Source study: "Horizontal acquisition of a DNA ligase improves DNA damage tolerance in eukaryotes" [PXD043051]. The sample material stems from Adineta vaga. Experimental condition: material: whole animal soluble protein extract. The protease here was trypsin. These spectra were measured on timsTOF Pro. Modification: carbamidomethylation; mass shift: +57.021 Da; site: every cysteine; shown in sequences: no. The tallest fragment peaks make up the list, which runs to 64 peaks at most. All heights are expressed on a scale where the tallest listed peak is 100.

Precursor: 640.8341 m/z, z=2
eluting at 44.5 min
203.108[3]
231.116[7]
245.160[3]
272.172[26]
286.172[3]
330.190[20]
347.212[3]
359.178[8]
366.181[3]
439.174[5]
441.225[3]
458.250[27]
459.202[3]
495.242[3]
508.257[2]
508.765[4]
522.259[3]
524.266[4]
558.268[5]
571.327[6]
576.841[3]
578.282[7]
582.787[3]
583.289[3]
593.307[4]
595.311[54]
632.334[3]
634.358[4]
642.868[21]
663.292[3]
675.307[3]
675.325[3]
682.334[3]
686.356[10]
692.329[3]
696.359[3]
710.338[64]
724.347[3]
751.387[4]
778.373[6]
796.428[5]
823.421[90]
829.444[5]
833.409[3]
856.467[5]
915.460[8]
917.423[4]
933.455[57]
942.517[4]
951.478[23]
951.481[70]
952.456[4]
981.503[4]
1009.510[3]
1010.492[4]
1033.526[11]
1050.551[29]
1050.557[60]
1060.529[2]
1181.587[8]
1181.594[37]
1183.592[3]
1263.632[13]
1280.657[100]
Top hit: VMVQIDHWPR
Estimated confidence: 99%
Modified residues: none | Calculated monoisotopic mass: 1279.6496 Da | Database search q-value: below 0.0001 | Precursor neutral mass: 1279.654 Da
Matched peaks:
203.108[3] [?]
231.116[7] [b(2)+]
245.160[3] [?]
272.172[26] [y(2)+]
286.172[3] [?]
330.190[20] [b(3)+]
347.212[3] [?]
359.178[8] [internal-MVQ]
366.181[3] [?]
439.174[5] [internal-DHW]
441.225[3] [b(4)-NH3+]
458.250[27] [b(4)+]
459.202[3] [?]
495.242[3] [?]
508.257[2] [?]
508.765[4] [?]
522.259[3] [?]
524.266[4] [?]
558.268[5] [?]
571.327[6] [b(5)+]
576.841[3] [?]
578.282[7] [y(4)-NH3+]
582.787[3] [y(9)-NH3++]
583.289[3] [y(9)-NH3++ isotope]
593.307[4] [?]
595.311[54] [y(4)+]
632.334[3] [?]
634.358[4] [?]
642.868[21] [?]
663.292[3] [?]
675.307[3] [?]
675.325[3] [?]
682.334[3] [?]
686.356[10] [b(6)+]
692.329[3] [y(5)-H2O+]
696.359[3] [?]
710.338[64] [y(5)+]
724.347[3] [?]
751.387[4] [?]
778.373[6] [?]
796.428[5] [?]
823.421[90] [b(7)+]
829.444[5] [?]
833.409[3] [?]
856.467[5] [?]
915.460[8] [?]
917.423[4] [?]
933.455[57] [y(7)-H2O+]
942.517[4] [?]
951.478[23] [y(7)+]
951.481[70] [?]
952.456[4] [?]
981.503[4] [a(8)+]
1009.510[3] [b(8)+]
1010.492[4] [?]
1033.526[11] [y(8)-NH3+]
1050.551[29] [y(8)+]
1050.557[60] [?]
1060.529[2] [?]
1181.587[8] [y(9)+]
1181.594[37] [?]
1183.592[3] [?]
1263.632[13] [?]
1280.657[100] [parent+]